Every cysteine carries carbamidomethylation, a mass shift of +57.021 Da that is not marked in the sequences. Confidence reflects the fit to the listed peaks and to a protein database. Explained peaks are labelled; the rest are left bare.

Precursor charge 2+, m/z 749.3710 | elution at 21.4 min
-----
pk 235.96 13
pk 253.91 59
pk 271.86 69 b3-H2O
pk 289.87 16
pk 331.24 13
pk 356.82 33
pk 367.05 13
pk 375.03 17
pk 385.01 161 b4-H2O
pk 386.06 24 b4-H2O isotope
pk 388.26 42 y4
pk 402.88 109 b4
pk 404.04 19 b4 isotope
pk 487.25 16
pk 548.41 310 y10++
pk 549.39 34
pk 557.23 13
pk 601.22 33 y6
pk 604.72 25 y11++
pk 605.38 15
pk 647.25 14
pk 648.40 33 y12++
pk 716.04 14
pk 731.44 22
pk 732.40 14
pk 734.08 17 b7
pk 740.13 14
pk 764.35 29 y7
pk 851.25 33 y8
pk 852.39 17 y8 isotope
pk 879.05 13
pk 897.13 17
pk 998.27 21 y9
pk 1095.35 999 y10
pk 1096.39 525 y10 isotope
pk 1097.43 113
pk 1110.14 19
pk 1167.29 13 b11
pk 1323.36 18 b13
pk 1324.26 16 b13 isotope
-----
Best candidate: DSSIPFSYNVGGVR
P(correct): 0.99
Other contenders: none close
Mods: none
Elemental formula: C66H100N18O22
Calculated monoisotopic mass: 1496.7260 Da
Precursor mass error: +1.0 ppm
Matched intensity: 84%
Bond coverage: 10 of 13
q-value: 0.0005
Residues the ladder does not order: D1-S2, N9-V10, G12-V13

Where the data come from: Microbial isolates from water of two industrial radionuclide storage pools were cultured and identified by tandem mass spectrometry proteotyping (phylopeptidomics). Each isolate proteome was analysed to determine its taxonomy, with no experimental comparison between conditions. The protease used was trypsin. Instrument = LTQ Orbitrap. Expect fragment mass errors of up to 0.5 m/z.